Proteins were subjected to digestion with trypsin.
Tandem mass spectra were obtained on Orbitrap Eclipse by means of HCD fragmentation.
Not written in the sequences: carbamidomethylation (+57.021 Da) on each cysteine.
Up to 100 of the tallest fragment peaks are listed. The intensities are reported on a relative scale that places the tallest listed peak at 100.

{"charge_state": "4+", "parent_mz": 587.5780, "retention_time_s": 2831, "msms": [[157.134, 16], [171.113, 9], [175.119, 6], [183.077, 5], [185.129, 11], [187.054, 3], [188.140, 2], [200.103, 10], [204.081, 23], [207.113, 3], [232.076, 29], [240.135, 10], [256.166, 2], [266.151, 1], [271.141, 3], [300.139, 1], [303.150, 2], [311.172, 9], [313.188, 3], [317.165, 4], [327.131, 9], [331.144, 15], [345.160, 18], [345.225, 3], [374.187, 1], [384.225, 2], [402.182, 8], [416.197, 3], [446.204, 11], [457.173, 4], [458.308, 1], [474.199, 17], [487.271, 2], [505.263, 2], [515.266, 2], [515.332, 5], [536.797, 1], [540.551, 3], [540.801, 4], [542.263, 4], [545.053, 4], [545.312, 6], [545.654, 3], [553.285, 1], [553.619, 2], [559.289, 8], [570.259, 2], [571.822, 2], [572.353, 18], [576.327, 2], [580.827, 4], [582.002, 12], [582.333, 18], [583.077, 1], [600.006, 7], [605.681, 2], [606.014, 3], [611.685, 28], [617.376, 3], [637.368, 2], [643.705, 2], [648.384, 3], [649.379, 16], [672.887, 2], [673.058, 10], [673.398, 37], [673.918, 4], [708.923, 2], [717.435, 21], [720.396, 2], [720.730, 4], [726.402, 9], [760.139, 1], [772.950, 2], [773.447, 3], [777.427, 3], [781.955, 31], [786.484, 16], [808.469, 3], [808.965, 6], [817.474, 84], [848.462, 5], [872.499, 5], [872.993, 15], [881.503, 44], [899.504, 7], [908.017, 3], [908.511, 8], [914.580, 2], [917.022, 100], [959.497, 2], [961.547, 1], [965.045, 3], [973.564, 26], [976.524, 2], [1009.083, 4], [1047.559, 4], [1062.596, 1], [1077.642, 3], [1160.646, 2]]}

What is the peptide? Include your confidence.
GLCAIAQAESLRYKLTGGLAVR (prob. 99%)

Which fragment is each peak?
y17^2: 917.022
y15^2: 817.474
y16^2: 881.503
y7: 673.398
y14^2: 781.955
internal-CA: 232.076
y17^3: 611.685
y18^2: 973.564
internal-CA-28: 204.081
y13^2: 717.435
internal-LCA: 345.160
y6: 572.353
y18^3: 649.379
internal-AI-28: 157.134
y8: 786.484
b3: 331.144
y16-17^2: 872.993
internal-AI: 185.129
internal-AQ: 200.103
y19^3: 673.058
b2: 171.113
y20^3: 726.402
b4: 402.182
y17-17^2: 908.511
y15-17^2: 808.965
y1: 175.119
y16-18^2: 872.499
y5: 515.332
y12^2: 673.918
y19^2: 1009.083
y20^4: 545.053
y15-18^2: 808.469
y11^2: 617.376
internal-CAIA: 416.197
internal-IAQ: 313.188
y18-17^2: 965.045
y10: 1077.642
internal-AQA: 271.141
y17-18^2: 908.017
y14-17^2: 773.447
y3: 345.225
y14-18^2: 772.950
a5: 487.271
a3: 303.150
internal-AIA: 256.166
y9: 914.580
internal-AIAQ: 384.225
b5: 515.266
y13-17^2: 708.923
p-18^4: 583.077
a4: 374.187
y4: 458.308